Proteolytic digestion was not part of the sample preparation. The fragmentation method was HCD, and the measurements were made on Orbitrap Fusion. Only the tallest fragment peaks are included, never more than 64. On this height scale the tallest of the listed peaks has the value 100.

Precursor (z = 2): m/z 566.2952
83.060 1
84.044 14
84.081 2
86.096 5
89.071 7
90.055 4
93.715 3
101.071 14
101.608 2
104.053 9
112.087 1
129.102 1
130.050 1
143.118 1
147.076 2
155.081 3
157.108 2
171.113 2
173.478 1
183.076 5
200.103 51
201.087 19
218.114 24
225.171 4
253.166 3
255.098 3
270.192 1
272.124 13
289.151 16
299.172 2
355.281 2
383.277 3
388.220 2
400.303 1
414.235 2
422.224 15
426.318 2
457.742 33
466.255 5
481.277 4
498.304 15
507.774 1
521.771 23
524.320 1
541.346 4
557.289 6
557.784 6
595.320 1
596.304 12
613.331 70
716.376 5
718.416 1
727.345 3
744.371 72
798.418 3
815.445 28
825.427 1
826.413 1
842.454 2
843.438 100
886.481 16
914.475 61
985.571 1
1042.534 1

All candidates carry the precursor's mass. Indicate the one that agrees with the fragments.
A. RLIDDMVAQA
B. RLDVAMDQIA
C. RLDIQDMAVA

RLIDDMVAQA (A).

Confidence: 0.99
Explained peaks:
90.055,y1
218.114,y2
289.151,y3
388.220,y4
270.192,b2
383.277,b3
498.304,b4
613.331,b5
744.371,b6
843.438,b7
422.224,b7²⁺
914.475,b8
457.742,b8²⁺
1042.534,b9
521.771,b9²⁺
200.103,y2-H2O
201.087,y2-NH3
272.124,y3-NH3
253.166,b2-NH3
481.277,b4-NH3
595.320,b5-H2O
596.304,b5-NH3
727.345,b6-NH3
825.427,b7-H2O
826.413,b7-NH3
355.281,a3
716.376,a6
815.445,a7
886.481,a8
557.289,parent-H2O²⁺
557.784,parent-NH3²⁺
143.118,internal VA-CO
171.113,internal VA
299.172,internal VAQ
84.044,imm. Q-NH3
86.096,imm. L/I
101.071,imm. Q
104.053,imm. M
112.087,imm. R-NH3